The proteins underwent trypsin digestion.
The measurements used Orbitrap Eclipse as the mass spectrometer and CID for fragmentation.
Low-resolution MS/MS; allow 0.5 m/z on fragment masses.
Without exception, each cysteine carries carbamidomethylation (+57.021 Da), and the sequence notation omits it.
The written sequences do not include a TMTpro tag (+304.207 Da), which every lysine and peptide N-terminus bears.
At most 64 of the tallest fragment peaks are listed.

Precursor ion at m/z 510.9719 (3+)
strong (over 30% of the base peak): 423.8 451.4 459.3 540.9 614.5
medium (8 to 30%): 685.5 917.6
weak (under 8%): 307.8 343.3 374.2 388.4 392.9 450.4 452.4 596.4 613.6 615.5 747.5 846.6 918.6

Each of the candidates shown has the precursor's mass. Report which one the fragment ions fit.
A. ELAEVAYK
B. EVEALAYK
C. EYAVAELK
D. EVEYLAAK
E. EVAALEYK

The answer is A, ELAEVAYK.

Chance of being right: 99%
Annotated peaks:
307.8 y2++
343.3 y3++
392.9 y4++
423.8 b5++
450.4 b6-H2O++
451.4 y1+
452.4 y1+ iso1
459.3 b6++
540.9 b7++
596.4 y2-H2O+
614.5 y2+
615.5 y2+ iso1
685.5 y3+
747.5 b4+
846.6 b5+
917.6 b6+
918.6 b6+ iso1